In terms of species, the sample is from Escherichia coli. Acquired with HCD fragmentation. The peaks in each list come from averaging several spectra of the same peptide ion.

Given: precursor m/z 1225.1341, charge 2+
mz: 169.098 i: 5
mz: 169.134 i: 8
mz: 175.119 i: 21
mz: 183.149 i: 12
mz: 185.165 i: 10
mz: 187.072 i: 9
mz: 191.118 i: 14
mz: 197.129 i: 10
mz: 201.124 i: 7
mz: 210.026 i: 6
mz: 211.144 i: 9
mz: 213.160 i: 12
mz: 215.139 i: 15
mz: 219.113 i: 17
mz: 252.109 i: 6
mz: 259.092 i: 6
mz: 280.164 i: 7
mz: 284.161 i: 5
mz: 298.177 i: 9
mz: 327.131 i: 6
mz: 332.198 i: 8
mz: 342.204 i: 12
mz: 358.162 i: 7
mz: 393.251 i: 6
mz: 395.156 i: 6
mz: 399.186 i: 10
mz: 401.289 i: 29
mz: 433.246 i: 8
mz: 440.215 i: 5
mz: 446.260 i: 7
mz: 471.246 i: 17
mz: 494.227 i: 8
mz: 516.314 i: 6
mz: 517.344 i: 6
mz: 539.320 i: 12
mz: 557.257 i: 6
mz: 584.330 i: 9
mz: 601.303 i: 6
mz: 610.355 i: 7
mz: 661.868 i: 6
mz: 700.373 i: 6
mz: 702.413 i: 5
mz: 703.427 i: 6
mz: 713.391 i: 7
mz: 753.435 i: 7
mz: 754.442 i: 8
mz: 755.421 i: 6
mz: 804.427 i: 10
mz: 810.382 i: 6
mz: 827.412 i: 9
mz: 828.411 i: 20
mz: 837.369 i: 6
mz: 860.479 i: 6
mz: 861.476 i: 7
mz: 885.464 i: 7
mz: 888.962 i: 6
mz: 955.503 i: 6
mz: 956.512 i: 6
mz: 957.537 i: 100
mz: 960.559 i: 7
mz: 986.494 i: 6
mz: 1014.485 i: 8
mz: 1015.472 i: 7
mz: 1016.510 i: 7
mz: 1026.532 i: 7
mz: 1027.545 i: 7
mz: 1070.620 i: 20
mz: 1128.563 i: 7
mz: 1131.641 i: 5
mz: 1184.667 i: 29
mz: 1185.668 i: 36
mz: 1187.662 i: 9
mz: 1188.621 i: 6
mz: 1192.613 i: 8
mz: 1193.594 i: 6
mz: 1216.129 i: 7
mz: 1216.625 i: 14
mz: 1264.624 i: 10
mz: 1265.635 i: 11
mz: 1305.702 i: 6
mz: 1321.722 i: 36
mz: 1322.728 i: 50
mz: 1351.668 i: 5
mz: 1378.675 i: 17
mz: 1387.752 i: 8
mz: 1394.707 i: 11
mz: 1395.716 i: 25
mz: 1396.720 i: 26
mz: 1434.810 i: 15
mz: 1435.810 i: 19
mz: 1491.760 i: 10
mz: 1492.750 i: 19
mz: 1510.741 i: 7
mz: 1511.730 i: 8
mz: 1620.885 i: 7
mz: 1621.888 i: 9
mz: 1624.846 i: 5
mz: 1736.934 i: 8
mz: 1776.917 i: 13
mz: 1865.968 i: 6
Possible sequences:
1. VLEELEDWLHN[+0.9840]LPGTSVDILR | near certain, 99%
Mods: deamidation on N11
Formula: C110H173N27O36
Calculated monoisotopic mass: 2448.2537 Da
Share of listed intensity explained: 48%
Bonds covered: 16 of 20
Protein match: Protein YeeZ (yeeZ, P0AD12)
Protein positions: 138-158
Taxon: Escherichia coli
What each peak is: 175.119 y1+, 183.149 LP-CO internal, 185.165 a2+, 211.144 LP internal, 213.160 b2+, 259.092 EE internal, 342.204 b3+, 358.162 LED internal, 401.289 y3+, 471.246 b4+, 516.314 y4+, 557.257 PGTSVD internal, 584.330 b5+, 661.868 y12++, 702.413 y6+, 713.391 b6+, 810.382 b7-H2O+, 828.411 b7+, 860.479 y8+, 957.537 y9+, 986.494 a8+, 1014.485 b8+, 1015.472 b8+ isotope, 1016.510 b18-NH3++, 1070.620 y10+, 1185.668 y11+, 1216.129 prec-H2O++, 1216.625 prec-NH3++, 1264.624 b10+, 1265.635 b10+ isotope, 1305.702 y12-NH3+, 1322.728 y12+, 1435.810 y13+, 1492.750 b12+, 1621.888 y14+, 1736.934 y15+, 1865.968 y16+